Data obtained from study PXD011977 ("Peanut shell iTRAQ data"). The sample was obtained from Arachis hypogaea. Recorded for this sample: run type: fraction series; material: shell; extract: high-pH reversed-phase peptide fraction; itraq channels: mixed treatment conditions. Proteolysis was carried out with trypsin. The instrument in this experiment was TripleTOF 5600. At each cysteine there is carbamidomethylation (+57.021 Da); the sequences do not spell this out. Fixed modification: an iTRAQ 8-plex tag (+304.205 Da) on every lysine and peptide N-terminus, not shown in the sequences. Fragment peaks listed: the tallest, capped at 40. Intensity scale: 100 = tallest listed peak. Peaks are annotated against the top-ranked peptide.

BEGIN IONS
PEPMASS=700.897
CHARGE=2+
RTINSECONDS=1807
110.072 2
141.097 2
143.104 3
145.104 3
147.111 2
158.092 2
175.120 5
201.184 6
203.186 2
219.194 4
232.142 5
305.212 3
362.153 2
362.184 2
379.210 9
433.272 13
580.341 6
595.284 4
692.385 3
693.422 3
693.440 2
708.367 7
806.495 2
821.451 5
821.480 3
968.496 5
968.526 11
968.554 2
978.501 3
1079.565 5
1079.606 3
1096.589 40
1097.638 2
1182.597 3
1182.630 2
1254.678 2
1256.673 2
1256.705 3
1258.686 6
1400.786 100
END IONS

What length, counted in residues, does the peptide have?
Its length is 9 residues.

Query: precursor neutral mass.
Take the m/z, subtract 1.00728, multiply what remains by 2, and you get 1399.779 Da.

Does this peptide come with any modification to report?
No modifications to list.

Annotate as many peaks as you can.
175.120 y1, 379.210 y3, 595.284 y5, 708.367 y6, 821.451 y7, 968.526 y8, 433.272 b1, 580.341 b2, 693.422 b3, 1079.606 b7, 158.092 y1-NH3, 362.184 y3-NH3, 692.385 precursor-NH3 2+, 1400.786 precursor, 305.212 tag ion

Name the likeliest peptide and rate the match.
QFLLSEGFR, probability 99%